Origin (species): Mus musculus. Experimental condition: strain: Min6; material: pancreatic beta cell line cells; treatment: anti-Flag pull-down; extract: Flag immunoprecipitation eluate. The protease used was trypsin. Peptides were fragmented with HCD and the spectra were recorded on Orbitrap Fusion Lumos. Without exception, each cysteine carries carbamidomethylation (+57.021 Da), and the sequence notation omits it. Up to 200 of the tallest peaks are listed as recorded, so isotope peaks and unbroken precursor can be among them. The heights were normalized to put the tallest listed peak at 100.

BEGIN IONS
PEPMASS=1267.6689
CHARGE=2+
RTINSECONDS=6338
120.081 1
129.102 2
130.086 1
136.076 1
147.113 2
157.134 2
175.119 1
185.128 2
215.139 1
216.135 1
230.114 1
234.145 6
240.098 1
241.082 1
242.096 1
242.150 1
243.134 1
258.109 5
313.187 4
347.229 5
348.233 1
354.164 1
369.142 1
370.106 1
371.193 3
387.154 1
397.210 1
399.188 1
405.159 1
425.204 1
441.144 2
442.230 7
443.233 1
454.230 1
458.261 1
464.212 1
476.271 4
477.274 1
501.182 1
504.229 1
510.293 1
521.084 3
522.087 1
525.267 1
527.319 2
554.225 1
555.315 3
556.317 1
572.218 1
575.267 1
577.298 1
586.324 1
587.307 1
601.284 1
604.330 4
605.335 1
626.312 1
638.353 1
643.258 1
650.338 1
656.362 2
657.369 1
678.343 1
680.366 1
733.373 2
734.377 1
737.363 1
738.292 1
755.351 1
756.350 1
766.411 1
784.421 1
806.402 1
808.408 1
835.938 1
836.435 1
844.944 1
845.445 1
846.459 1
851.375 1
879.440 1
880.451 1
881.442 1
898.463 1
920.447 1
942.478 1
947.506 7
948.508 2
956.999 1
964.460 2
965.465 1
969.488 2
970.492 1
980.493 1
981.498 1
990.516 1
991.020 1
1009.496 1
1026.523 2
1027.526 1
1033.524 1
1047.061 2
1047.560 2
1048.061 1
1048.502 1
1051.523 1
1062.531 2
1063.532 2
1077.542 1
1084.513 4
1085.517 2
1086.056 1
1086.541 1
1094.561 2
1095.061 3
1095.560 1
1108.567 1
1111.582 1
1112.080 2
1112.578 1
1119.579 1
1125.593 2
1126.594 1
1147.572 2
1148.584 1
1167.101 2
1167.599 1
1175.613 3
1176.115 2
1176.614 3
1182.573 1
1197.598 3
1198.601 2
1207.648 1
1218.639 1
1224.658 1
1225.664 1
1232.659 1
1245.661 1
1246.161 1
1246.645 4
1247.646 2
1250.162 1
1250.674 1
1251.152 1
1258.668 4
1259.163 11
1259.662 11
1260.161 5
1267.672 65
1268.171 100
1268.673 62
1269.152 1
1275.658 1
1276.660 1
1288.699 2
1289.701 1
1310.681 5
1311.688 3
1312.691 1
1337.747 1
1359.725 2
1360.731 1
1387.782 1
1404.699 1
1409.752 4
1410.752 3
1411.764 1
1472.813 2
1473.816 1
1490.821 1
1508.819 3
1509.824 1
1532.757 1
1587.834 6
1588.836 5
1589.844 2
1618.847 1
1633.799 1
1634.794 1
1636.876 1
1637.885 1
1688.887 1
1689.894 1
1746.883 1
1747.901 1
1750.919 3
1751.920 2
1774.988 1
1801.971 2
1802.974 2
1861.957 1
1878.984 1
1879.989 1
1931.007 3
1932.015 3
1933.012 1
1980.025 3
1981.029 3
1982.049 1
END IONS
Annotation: 129.102 [y1-18], 130.086 [y1-17], 147.113 [y1], 157.134 [a2], 185.128 [b2], 215.139 [internal LT], 216.135 [y2-18], 230.114 [internal TQ], 234.145 [y2], 240.098 [internal QE-18], 242.150 [internal LQ], 243.134 [internal EL], 258.109 [internal QE], 313.187 [b3], 347.229 [y3], 348.233 [y3 13C], 369.142 [internal EQE-18], 371.193 [internal LQE], 387.154 [internal EQE], 425.204 [b4-17], 442.230 [b4], 443.233 [b4 13C], 458.261 [y4-18], 476.271 [y4], 477.274 [y4 13C], 527.319 [a5], 555.315 [b5], 556.317 [b5 13C], 586.324 [y5-18], 587.307 [y5-17], 604.330 [y5], 605.335 [y5 13C], 638.353 [b6-18], 656.362 [b6], 657.369 [b6 13C], 733.373 [y6], 734.377 [y6 13C], 766.411 [b7-18], 784.421 [b7], 846.459 [y7], 881.442 [b8-17], 898.463 [b8], 947.506 [y8], 948.508 [y8 13C], 990.516 [y17^2+], 991.020 [y17^2+ 13C], 1009.496 [b9-17], 1026.523 [b9], 1027.526 [b9 13C], 1047.061 [y18^2+], 1047.560 [y18^2+ 13C], 1048.061 [y18^2+ 13C2], 1084.513 [y9], 1085.517 [y9 13C], 1108.567 [b10-17], 1111.582 [y19^2+], 1112.080 [y19^2+ 13C], 1112.578 [y19^2+ 13C2], 1125.593 [b10], 1126.594 [b10 13C], 1167.101 [y20-17^2+], 1167.599 [y20-17^2+ 13C], 1175.613 [y20^2+], 1176.115 [y20^2+ 13C], 1176.614 [y20^2+ 13C2], 1197.598 [y10], 1198.601 [y10 13C], 1224.658 [b11], 1225.664 [b11 13C], 1258.668 [p-18^2+], 1259.163 [p-17^2+], 1259.662 [p-17^2+ 13C], 1260.161 [p-17^2+ 13C2], 1267.672 [p^2+], 1268.171 [p^2+ 13C], 1268.673 [p^2+ 13C2], 1310.681 [y11], 1311.688 [y11 13C], 1312.691 [y11 13C2], 1337.747 [b12], 1409.752 [y12], 1410.752 [y12 13C], 1411.764 [y12 13C2], 1490.821 [y13-18], 1508.819 [y13], 1509.824 [y13 13C], 1587.834 [b14], 1588.836 [b14 13C], 1589.844 [b14 13C2], 1636.876 [y14], 1637.885 [y14 13C], 1688.887 [b15], 1689.894 [b15 13C], 1750.919 [y15], 1751.920 [y15 13C], 1801.971 [b16], 1802.974 [b16 13C], 1861.957 [y16-17], 1878.984 [y16], 1879.989 [y16 13C], 1931.007 [b17], 1932.015 [b17 13C], 1933.012 [b17 13C2], 1980.025 [y17], 1981.029 [y17 13C], 1982.049 [y17 13C2]
Putative IDs:
1. ALQELTQNQVVLLDTLEQEISK with a sodium ion in place of a proton (+21.982 Da) (unlocalised) (90%)
Protein match: Biogenesis of lysosome-related organelles complex 1 subunit 6 (Bloc1s6, Q9R0C0)